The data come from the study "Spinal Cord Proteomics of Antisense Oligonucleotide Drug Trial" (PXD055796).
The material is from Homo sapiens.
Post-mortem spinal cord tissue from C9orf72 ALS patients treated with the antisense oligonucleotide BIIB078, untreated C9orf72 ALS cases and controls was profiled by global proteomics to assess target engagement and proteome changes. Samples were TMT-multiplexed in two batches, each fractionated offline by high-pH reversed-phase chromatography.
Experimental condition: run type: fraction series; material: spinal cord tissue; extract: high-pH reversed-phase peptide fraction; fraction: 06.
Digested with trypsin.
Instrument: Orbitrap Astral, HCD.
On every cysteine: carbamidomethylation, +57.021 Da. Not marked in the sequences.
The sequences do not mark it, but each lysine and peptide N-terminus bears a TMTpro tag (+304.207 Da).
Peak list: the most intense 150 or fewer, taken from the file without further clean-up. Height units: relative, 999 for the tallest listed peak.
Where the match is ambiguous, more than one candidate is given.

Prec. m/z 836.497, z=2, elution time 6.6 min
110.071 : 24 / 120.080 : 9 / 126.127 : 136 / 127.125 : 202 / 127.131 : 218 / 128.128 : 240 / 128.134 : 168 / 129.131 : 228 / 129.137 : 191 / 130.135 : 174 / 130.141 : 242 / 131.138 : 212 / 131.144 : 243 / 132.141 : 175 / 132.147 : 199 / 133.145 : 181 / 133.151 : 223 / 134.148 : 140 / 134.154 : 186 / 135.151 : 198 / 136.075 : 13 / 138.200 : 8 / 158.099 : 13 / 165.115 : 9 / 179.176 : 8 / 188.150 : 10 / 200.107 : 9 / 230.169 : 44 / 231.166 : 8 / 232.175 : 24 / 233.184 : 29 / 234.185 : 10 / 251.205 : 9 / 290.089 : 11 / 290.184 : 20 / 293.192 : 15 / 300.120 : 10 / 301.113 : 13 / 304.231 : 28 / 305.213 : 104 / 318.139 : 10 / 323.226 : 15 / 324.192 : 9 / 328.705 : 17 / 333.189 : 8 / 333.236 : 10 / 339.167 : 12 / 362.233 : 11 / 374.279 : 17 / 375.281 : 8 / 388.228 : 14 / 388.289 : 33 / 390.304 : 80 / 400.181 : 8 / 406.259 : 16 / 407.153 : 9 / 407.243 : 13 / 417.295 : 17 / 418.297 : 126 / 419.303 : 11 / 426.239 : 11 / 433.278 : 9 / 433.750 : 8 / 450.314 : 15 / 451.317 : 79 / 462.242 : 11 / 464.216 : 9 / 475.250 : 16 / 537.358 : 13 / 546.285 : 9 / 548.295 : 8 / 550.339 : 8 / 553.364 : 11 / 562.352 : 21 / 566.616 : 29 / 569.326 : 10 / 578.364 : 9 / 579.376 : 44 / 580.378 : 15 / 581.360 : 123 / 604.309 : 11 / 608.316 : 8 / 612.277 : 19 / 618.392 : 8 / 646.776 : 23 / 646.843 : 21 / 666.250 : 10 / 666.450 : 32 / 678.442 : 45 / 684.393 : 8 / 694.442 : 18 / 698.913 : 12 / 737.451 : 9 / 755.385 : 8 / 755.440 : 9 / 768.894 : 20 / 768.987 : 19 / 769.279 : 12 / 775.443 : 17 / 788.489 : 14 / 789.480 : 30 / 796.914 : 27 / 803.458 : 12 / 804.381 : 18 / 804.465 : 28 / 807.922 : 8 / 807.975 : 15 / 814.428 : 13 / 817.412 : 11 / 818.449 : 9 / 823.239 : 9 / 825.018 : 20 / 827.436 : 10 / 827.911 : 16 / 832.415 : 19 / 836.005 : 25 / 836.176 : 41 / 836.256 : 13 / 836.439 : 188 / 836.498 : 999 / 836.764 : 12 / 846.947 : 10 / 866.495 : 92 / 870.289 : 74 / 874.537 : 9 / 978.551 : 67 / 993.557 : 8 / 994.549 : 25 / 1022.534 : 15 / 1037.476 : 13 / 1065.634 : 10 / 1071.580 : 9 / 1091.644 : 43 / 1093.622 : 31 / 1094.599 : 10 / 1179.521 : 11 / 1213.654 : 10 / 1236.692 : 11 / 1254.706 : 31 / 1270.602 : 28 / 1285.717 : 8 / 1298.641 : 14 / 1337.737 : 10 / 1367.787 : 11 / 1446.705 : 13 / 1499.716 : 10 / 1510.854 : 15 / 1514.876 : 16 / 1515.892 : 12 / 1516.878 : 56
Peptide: IYIGDQVQK (99%)
Modifications: only the fixed ones; Chemical formula: C64[13C]14H128N14[15N]4O21; Explained intensity: 76%; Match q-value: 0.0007; Protein: Exportin-7 (XPO7, Q9UIA9); Position in protein: 560-568; Protein's organism: Homo sapiens; Order not shown by the fragments: G4-D5
Explained peaks:
- 126.13: tag reporter
- 127.13: tag reporter
- 127.13: tag reporter
- 128.13: tag reporter
- 128.13: tag reporter
- 129.13: tag reporter
- 129.14: tag reporter
- 130.14: tag reporter
- 130.14: tag reporter
- 131.14: tag reporter
- 131.14: tag reporter
- 132.14: tag reporter
- 132.15: tag reporter
- 133.15: tag reporter
- 133.15: tag reporter
- 134.15: tag reporter
- 134.15: tag reporter
- 135.15: tag reporter
- 136.08: imm Y
- 301.11: int. GDQ
- 305.21: tag ion
- 390.30: a1
- 400.18: int. GDQV
- 418.30: b1
- 419.30: b1 isotope
- 451.32: y1
- 553.36: a2
- 562.35: y2-NH3
- 579.38: y2
- 580.38: y2 isotope
- 581.36: b2
- 666.45: a3
- 678.44: y3
- 694.44: b3
- 788.49: y4-H2O
- 789.48: y4-NH3
- 836.50: parent²⁺
- 866.50: b5
- 978.55: y6
- 994.55: b6
- 1091.64: y7
- 1093.62: b7
- 1236.69: y8-H2O
- 1254.71: y8